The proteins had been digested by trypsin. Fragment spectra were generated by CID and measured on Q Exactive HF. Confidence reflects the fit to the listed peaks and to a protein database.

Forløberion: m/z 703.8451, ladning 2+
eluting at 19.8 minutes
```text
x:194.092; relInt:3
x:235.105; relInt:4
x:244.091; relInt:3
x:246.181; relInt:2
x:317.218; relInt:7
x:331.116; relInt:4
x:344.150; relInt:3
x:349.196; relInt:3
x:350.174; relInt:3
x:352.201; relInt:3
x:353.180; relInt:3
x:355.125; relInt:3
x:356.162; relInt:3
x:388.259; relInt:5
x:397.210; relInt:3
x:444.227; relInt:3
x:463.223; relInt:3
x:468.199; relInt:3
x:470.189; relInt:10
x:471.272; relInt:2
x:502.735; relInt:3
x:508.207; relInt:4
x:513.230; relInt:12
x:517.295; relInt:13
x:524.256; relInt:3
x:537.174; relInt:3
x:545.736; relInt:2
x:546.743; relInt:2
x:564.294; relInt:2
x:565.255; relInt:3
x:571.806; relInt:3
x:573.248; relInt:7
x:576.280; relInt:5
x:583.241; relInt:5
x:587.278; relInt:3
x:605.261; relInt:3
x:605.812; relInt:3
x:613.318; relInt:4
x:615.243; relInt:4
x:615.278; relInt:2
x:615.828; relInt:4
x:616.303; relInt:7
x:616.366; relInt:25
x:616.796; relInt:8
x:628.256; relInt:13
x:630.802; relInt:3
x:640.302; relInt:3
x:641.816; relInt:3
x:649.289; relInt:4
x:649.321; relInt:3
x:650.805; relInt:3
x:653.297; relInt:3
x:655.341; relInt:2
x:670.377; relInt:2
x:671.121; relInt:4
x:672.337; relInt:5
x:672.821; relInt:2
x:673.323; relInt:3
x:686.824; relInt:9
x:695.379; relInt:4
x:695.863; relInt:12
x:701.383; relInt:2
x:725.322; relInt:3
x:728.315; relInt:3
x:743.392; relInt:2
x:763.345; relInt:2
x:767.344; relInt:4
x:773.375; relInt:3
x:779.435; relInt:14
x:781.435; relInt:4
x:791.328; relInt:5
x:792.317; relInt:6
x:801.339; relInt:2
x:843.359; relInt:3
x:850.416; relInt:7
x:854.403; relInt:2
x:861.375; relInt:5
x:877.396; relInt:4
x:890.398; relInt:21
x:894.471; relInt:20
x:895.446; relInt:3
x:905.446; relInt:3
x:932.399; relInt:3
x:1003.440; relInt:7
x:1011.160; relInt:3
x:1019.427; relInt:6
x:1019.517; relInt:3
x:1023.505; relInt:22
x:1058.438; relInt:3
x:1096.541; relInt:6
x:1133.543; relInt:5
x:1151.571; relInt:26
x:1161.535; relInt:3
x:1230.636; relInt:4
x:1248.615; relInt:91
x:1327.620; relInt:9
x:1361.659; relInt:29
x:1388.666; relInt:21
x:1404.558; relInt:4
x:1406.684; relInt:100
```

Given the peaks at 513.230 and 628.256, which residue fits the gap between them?
Gap: 115.026 | Match: aspartate (D) | Residue mass: 115.027

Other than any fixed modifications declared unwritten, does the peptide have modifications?
The answer is yes: carbamidomethylation on the N-terminus.

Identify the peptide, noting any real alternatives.
(+57.02)-TPQEDYVEAAVK - very likely, 90%

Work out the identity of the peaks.
246.181 -> y2, 317.218 -> y3, 388.259 -> y4, 517.295 -> y5, 616.366 -> y6, 779.435 -> y7, 894.471 -> y8, 1023.505 -> y9, 1151.571 -> y10, 576.280 -> y10^2, 1248.615 -> y11, 513.230 -> b4, 628.256 -> b5, 791.328 -> b6, 890.398 -> b7, 1019.427 -> b8, 1133.543 -> y10-H2O, 616.303 -> y11-NH3^2, 1406.684 -> precursor, 470.189 -> int. PQED

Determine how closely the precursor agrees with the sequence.
m/z calculated: 703.8435. Resulting error: +2.2 ppm.